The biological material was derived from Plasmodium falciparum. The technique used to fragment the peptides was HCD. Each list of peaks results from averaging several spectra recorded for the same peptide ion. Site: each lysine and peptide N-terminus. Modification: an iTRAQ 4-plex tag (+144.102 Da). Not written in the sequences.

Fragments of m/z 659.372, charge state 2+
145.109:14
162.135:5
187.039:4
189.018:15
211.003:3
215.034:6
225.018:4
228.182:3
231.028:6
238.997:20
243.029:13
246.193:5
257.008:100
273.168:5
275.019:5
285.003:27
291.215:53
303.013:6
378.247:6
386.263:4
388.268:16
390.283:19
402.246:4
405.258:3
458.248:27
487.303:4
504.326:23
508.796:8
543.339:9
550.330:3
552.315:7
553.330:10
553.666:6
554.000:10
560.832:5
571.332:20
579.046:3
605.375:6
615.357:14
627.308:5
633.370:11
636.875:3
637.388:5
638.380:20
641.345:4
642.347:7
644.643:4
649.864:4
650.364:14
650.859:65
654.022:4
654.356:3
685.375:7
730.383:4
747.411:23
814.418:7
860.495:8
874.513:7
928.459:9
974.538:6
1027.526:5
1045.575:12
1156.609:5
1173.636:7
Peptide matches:
#1 QANINENVK | high
PTMs: only the fixed ones
Formula: C50[13C]6H96N16[15N]2O18
Calculated monoisotopic mass: 1316.7292 Da
Backbone bonds with an ion: 8 of 8
Labelled peaks: 145.109 [intact tag], 273.168 [b_1], 291.215 [y_1], 390.283 [y_2], 458.248 [b_3], 487.303 [y_3-NH3], 504.326 [y_3], 543.339 [a_4], 571.332 [b_4], 615.357 [y_4-H2O], 633.370 [y_4], 650.364 [parent-H2O++], 650.859 [parent-NH3++], 685.375 [b_5], 730.383 [y_5-NH3], 747.411 [y_5], 814.418 [b_6], 860.495 [y_6], 928.459 [b_7], 974.538 [y_7], 1027.526 [b_8], 1045.575 [y_8]